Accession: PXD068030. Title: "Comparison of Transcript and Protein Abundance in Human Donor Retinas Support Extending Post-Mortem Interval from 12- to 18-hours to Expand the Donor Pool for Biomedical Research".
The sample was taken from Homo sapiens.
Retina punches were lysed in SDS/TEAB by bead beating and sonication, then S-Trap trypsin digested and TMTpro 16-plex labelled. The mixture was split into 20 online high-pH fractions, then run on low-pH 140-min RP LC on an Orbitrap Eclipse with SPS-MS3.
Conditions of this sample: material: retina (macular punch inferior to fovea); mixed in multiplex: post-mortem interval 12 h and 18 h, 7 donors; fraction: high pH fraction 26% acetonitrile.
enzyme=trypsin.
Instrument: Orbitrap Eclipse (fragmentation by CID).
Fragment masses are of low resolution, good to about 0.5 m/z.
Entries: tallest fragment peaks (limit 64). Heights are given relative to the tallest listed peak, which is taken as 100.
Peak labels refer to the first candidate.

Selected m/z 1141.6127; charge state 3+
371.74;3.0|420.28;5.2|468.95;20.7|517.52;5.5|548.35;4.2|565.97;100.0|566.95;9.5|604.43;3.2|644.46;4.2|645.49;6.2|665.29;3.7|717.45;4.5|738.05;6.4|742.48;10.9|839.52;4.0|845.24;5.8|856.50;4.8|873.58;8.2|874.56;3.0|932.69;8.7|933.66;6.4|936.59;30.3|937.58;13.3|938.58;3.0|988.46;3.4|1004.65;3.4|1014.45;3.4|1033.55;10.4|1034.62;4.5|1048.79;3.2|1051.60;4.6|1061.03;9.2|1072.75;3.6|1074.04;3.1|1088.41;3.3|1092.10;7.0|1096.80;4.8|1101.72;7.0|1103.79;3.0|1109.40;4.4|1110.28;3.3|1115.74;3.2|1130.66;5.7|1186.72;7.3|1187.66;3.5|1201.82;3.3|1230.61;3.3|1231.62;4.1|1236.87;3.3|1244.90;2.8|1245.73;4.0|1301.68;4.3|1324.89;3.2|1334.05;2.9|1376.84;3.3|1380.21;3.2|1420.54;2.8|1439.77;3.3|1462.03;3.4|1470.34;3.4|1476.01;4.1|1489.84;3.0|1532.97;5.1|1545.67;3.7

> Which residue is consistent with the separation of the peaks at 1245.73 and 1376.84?
Spacing 131.11 -> methionine (M), residue mass 131.04.

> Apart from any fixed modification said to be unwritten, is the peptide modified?
Yes, the peptide carries a TMTpro tag on the N-terminus and a TMTpro tag on K27.

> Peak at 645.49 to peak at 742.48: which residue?
The match is proline (P): gap 96.99, residue mass 97.05.

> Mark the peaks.
548.35 y2 +PK[+304.2071] | 645.49 y3 +P | 742.48 y4 +P | 371.74 y4++ | 839.52 y5 +P | 420.28 y5++ | 936.59 y6 +P | 468.95 y6++ | 1033.55 y7 +P | 1130.66 y8 +P | 565.97 y8++ | 604.43 b3 +[+304.2071]-SVL | 717.45 b4 +L | 873.58 b6 +GV | 1101.72 b8 +DL | 1245.73 b10 +GS | 1376.84 b11 +M | 1004.65 b16++ | 1061.03 b17++ +I | 874.56 b6 13C | 937.58 y6 13C | 1034.62 y7 13C

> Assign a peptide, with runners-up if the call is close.
[+304.2071]-SVLLGVDLGSMDEEEEIATPPPPPPPK[+304.2071] (prob. 99%)

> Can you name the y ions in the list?
y2, y3, y4, y5, y6, y7 and y8.